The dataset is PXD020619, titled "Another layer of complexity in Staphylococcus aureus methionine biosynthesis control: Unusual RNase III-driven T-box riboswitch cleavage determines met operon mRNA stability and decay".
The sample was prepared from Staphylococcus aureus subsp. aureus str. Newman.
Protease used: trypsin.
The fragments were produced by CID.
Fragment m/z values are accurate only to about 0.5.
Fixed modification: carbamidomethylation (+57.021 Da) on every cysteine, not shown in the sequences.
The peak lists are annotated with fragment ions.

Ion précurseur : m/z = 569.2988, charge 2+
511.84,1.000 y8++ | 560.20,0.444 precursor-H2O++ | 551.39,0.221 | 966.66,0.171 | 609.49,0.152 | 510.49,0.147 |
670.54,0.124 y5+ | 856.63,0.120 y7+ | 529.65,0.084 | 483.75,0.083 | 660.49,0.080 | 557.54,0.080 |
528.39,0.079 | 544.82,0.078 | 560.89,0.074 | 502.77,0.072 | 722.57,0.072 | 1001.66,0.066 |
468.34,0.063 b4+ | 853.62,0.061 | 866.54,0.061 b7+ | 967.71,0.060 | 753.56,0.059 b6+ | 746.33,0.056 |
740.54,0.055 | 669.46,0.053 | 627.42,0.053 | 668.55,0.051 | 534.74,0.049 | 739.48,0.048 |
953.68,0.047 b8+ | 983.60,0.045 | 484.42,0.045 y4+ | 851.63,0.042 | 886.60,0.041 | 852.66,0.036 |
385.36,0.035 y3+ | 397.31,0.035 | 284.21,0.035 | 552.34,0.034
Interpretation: DR(+10.01)GEWVISR(+10.01)
Certainty: confident
Other contenders: none found
Mods: a heavy SILAC label on R2 and a heavy SILAC label on R9 | Monoisotopic mass: 1136.5841 Da | Precursor mass error: -1.0 ppm | Bond coverage: 7 of 8 | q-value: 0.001 | From protein: Isoleucine--tRNA ligase (ileS, A6QG93) | Position in protein: 447-455 | Species: Staphylococcus aureus